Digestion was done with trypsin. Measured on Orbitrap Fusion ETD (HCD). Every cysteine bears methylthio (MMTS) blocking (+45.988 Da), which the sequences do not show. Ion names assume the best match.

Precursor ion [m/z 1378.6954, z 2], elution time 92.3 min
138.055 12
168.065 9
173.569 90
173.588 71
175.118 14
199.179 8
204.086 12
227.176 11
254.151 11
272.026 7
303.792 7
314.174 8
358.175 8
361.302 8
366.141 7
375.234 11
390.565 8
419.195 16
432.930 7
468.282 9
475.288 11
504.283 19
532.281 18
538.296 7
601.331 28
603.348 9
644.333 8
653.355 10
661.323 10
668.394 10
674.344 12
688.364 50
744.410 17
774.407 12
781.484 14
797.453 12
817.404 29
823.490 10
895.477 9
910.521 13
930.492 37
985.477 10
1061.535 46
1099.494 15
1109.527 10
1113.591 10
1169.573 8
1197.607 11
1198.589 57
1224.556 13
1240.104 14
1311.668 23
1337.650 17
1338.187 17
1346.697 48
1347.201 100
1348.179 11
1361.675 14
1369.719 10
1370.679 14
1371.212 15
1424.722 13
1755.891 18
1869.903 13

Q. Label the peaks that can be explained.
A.
| m/z | ion |
|---|---|
| 175.118 | y(1) |
| 254.151 | b(3)-H2O |
| 375.234 | y(3) |
| 419.195 | b(4) |
| 468.282 | b(5)-CH4SO |
| 504.283 | y(4) |
| 532.281 | b(5) |
| 601.331 | y(5) |
| 688.364 | y(6) |
| 774.407 | b(7) |
| 817.404 | y(7) |
| 823.490 | b(8)-CH4SO |
| 930.492 | y(8) |
| 1061.535 | y(9) |
| 1198.589 | y(10) |
| 1311.668 | y(11) |
| 1346.697 | parent-CH4SO(2+) |
| 1347.201 | parent-CH4SO(2+)+i |
| 1869.903 | y(16) |

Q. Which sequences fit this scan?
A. ITGM(ox)LLEIDNSELLHMLESPESLR, probability 98%

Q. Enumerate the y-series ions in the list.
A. y1, y3, y4, y5, y6, y7, y8, y9, y10, y11 and y16.